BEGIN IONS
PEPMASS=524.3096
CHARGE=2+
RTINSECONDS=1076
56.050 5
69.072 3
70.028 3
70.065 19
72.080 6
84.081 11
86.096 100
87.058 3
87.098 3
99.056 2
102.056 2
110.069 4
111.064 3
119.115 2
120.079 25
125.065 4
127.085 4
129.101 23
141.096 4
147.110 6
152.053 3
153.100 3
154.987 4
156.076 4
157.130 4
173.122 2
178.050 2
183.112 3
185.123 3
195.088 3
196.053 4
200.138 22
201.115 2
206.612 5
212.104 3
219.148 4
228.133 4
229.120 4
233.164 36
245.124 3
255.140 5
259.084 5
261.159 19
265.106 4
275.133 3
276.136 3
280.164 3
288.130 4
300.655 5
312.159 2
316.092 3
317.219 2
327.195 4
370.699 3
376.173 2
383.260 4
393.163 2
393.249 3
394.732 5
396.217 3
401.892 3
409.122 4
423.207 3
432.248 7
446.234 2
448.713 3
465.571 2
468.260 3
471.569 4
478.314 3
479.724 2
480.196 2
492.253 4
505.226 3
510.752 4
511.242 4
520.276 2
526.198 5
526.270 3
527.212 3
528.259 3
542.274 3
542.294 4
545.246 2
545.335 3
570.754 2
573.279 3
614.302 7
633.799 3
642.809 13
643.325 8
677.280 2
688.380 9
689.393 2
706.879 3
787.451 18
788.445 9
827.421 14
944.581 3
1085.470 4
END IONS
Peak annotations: none
Peptide candidates: none found

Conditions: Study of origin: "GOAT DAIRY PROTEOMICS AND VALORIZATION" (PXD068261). The sample was sourced from Capra hircus. Whey proteomes of goat colostrum, transitional milk and mature milk were compared to assess whether transitional milk could substitute for colostrum in feeding newborn kids. Five pooled samples per lactation stage were analysed by shotgun proteomics. Experimental condition: strain: Murciano-Granadina; material: mature milk whey; time: full lactation; method: reversed-phase LC-MS/MS, positive mode, Q-TOF. Proteolysis: trypsin.